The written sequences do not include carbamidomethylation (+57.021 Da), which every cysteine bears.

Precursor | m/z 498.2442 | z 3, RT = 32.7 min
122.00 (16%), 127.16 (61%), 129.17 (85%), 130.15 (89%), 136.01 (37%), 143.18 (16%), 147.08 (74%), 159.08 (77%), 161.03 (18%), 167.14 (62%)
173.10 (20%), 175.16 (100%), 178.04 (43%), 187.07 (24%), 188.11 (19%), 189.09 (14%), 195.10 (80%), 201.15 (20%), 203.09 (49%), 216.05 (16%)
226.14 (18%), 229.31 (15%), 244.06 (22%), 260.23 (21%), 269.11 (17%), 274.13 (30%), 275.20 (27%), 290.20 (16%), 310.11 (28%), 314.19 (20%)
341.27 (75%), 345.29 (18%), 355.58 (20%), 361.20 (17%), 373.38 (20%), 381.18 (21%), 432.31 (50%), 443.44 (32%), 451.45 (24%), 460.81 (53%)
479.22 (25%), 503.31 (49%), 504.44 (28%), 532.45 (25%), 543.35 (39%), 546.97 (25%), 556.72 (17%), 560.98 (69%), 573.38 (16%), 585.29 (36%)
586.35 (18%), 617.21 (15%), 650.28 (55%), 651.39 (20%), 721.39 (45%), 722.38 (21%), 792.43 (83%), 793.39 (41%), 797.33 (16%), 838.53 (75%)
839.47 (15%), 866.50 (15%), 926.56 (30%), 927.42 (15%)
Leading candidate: GHDAWSEHAELIK
Reliability: high
Next best: -
Molecular formula: C66H97N19O21
Theoretical neutral mass: 1491.7106 Da
Error: +0.1 ppm
Bond coverage: 9 of 12
Measured neutral mass: 1491.711 Da
Fragment annotation:
129.17: y1-18
147.08: y1
159.08: Imm-W
167.14: a2
195.10: b2
260.23: y2
310.11: b3
355.58: y6(2+)
373.38: y3
381.18: b4
460.81: b8(2+)
556.72: y9(2+)
560.98: b10(2+)
573.38: y5
617.21: b11(2+)
650.28: y11(2+)
926.56: y8
927.42: y8 iso1

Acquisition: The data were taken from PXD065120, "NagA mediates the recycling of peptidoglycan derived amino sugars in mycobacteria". The biological material was derived from Mycolicibacterium smegmatis. Whole-cell proteomics of Mycobacterium smegmatis wild type and a nagA deletion mutant grown in 7H9 medium to mid-exponential phase. The study asks how loss of the GlcNAc-6-P deacetylase NagA changes cell wall related protein abundance. Sample details: material: whole cells; medium: Middlebrook 7H9; time: mid-exponential phase (OD600 0.8); genotype: wild type. Proteolysis: trypsin. MS used: Orbitrap Fusion. Expect fragment mass errors of up to 0.5 m/z.